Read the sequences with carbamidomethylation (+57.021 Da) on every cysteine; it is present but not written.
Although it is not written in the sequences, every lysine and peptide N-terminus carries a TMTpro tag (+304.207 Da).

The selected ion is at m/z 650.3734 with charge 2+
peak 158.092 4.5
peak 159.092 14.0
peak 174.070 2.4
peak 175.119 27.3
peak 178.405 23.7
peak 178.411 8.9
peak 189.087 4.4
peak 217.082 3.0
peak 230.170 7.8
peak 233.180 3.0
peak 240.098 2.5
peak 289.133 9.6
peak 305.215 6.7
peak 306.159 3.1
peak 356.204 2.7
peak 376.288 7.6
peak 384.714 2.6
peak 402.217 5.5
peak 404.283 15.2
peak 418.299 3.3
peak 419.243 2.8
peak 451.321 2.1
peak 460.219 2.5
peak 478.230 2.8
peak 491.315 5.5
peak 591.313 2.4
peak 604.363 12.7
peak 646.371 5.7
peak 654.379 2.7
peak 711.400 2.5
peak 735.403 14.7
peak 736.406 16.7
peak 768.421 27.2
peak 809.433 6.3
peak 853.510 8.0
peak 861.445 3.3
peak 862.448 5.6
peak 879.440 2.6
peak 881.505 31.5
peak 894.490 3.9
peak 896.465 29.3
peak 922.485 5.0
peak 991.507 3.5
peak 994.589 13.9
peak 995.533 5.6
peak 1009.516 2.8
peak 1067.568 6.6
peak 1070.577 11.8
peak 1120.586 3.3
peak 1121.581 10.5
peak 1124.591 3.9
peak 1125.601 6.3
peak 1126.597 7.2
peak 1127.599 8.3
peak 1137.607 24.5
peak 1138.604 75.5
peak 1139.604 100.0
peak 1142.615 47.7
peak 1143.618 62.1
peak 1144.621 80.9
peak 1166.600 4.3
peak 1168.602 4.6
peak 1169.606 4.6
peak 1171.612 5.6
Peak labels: {"y_1-NH3": 158.092, "y_1": 175.119, "y_2-NH3": 289.133, "tag ion": 305.215, "y_2": 306.159, "a_1": 376.288, "y_3-NH3": 402.217, "b_1": 404.283, "y_3": 419.243, "b_2": 491.315, "y_6": 646.371, "b_3": 654.379, "b_4": 711.400, "b_5": 768.421, "y_7": 809.433, "a_6": 853.510, "y_8-NH3": 879.440, "b_6": 881.505, "y_8": 896.465, "b_7": 994.589}
Interpretation: VSYGGLLMR
Reliability: almost certain
Modifications: only the fixed ones; Formula: C52[13C]7H99N13[15N]2O15S; Theoretical neutral mass: 1298.7341 Da; Share of listed intensity explained: 26%; Protein match: DNA-directed RNA polymerases I, II, and III subunit RPABC3 (POLR2H, P52434); Protein positions: 116-124; Taxon: Homo sapiens

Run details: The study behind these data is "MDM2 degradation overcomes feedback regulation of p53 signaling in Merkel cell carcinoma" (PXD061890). Taxon: Homo sapiens. Proteins were proteolysed with trypsin. Fragmentation by HCD; spectra measured on Orbitrap Fusion Lumos.